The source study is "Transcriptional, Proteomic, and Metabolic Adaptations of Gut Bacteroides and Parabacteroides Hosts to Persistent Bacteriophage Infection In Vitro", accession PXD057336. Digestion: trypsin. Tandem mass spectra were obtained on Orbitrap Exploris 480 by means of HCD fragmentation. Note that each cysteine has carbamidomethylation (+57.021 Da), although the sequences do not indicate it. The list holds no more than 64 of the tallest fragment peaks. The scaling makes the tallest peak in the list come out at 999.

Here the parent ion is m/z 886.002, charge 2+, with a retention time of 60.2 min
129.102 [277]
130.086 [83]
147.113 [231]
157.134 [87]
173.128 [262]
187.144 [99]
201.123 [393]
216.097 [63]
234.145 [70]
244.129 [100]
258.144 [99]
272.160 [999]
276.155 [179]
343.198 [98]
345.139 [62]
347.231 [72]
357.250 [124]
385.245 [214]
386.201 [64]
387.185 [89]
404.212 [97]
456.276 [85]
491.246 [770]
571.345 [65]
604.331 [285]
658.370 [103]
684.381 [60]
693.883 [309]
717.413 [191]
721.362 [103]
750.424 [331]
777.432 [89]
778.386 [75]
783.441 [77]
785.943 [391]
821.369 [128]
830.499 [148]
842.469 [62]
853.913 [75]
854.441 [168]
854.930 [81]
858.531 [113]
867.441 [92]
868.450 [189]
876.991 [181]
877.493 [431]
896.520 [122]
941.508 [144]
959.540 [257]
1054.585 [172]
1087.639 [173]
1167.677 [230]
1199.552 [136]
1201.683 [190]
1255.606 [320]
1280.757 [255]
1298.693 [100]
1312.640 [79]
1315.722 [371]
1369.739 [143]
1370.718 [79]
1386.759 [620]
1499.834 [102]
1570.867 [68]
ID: SLAIANNKELLISQEK
Conf.: confident, 99%
Mods: none
Formula: C77H135N21O26
Theoretical neutral mass: 1769.9887 Da
Matched intensity: 78%
Bond coverage: 14 of 15
Neutral mass: 1769.989 Da
Residues the ladder does not order: S1-L2
Annotated peaks:
y1 147.11
y2 276.16
y3 404.21
y4 491.25
y5 604.33
y6 717.41
y7 830.50
y8 959.54
y9 1087.64
y10 1201.68
y11 1315.72
y11^2 658.37
y12 1386.76
y12^2 693.88
y13 1499.83
y13^2 750.42
y14 1570.87
y14^2 785.94
b2 201.12
b3 272.16
b4 385.25
b9 941.51
b10 1054.59
b11 1167.68
b12 1280.76
y1-H2O 129.10
y1-NH3 130.09
y2-H2O 258.14
y3-H2O 386.20
y3-NH3 387.19
y11-NH3 1298.69
y12-NH3 1369.74
y14-NH3^2 777.43
a2 173.13
a4 357.25
prec-H2O^2 876.99
prec-NH3^2 877.49
internal SQ 216.10
internal SQE 345.14